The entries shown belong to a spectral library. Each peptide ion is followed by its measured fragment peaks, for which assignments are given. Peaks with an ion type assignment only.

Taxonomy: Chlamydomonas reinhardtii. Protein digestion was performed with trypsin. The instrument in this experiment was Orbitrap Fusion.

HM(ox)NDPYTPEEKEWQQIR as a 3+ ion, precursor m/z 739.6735
110.071   0.311 imm. H
136.076   0.204 imm. Y
285.101   0.363 b2
288.203   0.162 y2
297.109   0.158 b5-18^2+
362.170   0.168 int. PYT
416.261   0.184 y3
514.171   0.623 b4
544.320   0.346 y4
558.794   0.170 y8^2+
611.222   0.265 b5
671.840   0.916 y10^2+
718.339   1.000 precursor-64^3+
722.364   0.281 y11^2+
730.398   0.610 y5
733.668   0.238 precursor-18^3+
774.287   0.397 b6
852.423   0.765 y13^2+
859.442   0.707 y6
875.336   0.274 b7
909.938   0.183 y14^2+
966.955   0.262 y15^2+
1040.473   0.282 y16^2+
1245.617   0.183 y9
1342.673   0.507 y10
Confidence in the match: almost certain, 99%

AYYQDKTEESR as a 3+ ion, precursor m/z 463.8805
136.076   1.000 imm. Y
175.119   0.075 y1
207.113   0.897 a2
235.107   0.066 b2
262.151   0.205 y2
391.193   0.150 y3
432.706   0.068 y7^2+
487.731   0.222 y8-18^2+
488.221   0.257 y8-17^2+
496.736   0.090 y8^2+
520.236   0.175 y4
578.268   0.649 y9^2+
621.283   0.326 y5
659.797   0.096 y10^2+
749.379   0.109 y6
864.405   0.340 y7
Confidence in the match: almost certain, 99%

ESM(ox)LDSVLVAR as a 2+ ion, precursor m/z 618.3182
175.119   0.151 y1
187.108   0.107 int. SV
246.156   0.356 y2
345.224   0.189 y3
346.107   0.468 b3-18
364.117   0.137 b3
458.308   0.427 y4
510.282   0.091 y9^2+
557.377   0.115 y5
574.219   0.073 b5-18
644.408   0.782 y6
741.427   0.113 y7-18
759.438   1.000 y7
872.519   0.565 y8
1019.550   0.066 y9
Confidence in the match: almost certain, 99%